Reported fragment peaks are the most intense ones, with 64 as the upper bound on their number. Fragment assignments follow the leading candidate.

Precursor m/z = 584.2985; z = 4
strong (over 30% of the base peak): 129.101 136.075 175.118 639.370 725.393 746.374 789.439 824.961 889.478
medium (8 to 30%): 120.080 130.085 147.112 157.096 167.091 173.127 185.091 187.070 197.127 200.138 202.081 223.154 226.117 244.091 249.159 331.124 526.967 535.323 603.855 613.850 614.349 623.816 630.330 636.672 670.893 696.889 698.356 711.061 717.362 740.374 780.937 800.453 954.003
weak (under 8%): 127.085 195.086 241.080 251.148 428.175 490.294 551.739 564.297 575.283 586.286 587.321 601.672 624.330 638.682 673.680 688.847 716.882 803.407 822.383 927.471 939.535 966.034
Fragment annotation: 175.12 [y1 +R] | 800.45 [y7] | 535.32 [y9^2 +LR] | 603.86 [y10^2 +H] | 639.37 [y11^2 +A] | 696.89 [y12^2 +D] | 725.39 [y13^2 +G] | 789.44 [y14^2 +K] | 824.96 [y15^2 +A] | 889.48 [y16^2 +E] | 954.00 [y17^2 +E] | 698.36 [y19^3 +GE] | 717.36 [y20^3 +G] | 746.37 [y21^3 +S] | 185.09 [b2 +PS] | 428.18 [b5 +GGE] | 939.54 [y8-NH3] | 716.88 [y13-NH3^2] | 157.10 [a2] | 187.07 [GE internal] | 200.14 [AK internal] | 202.08 [SGG internal] | 223.15 [HL-CO internal] | 244.09 [GGE internal] | 251.15 [HL internal] | 331.12 [SGGE internal]
Match: PSGGEEEAKGDAHLRPTSLVQR
How sure: 99%
Modified residues: none
Molecular formula: C97H160N32O35
Precursor error: -3.2 ppm
Intensity explained: 56%
Observed mass: 2333.165 Da

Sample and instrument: The biological source of the sample is Homo sapiens. Conditions of this sample: clinical group: histologically normal; time: fetal; material: liver; extract: basic reversed-phase peptide fractionation; method: basic reversed-phase fractionation, LTQ Orbitrap Elite; fraction: 03. The data were collected using HCD fragmentation.